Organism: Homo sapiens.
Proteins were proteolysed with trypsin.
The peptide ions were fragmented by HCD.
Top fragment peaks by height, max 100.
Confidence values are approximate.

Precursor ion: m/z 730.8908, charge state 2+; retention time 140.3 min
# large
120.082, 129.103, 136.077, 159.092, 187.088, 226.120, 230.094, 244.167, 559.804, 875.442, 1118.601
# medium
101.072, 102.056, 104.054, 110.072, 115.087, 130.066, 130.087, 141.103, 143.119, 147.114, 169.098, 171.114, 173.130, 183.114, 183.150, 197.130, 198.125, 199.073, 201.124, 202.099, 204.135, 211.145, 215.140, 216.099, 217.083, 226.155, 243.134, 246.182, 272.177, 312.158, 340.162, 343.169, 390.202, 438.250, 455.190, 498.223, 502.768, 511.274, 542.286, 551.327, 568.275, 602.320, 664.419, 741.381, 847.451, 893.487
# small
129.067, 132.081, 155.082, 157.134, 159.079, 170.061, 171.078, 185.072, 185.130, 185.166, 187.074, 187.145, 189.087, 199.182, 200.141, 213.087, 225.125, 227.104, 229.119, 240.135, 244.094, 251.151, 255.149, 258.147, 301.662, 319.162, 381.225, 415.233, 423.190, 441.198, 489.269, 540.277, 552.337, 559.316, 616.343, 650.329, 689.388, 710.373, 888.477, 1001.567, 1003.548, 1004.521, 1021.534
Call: [+43.0058]-WIPQNDLLGHPK
How sure: 0.50
Other possibilities: [+43.0058]-WLPQNDLLGHPK, 0.50
Measured neutral mass: 1459.767 Da
Fragment annotation (first sequence): 147.114 = y(1), 244.167 = y(2), 381.225 = y(3), 438.250 = y(4), 551.327 = y(5), 664.419 = y(6), 893.487 = y(8), 1021.534 = y(9), 511.274 = y(9)++, 1118.601 = y(10), 559.804 = y(10)++, 616.343 = y(11)++, 230.094 = b(1), 129.103 = y(1)-H2O, 130.087 = y(1)-NH3, 226.155 = y(2)-H2O, 1003.548 = y(9)-H2O, 1004.521 = y(9)-NH3, 502.768 = y(9)-NH3++, 202.099 = a(1), 143.119 = int LG-CO, 171.114 = int LG, 183.150 = int IP-CO, 198.125 = int PQ-CO, 201.124 = int DL-CO, 211.145 = int IP, 226.120 = int PQ, 229.119 = int DL, 340.162 = int PQN, 455.190 = int PQND, 568.275 = int PQNDL, 101.072 = imm. Q, 110.072 = imm. H, 159.092 = imm. W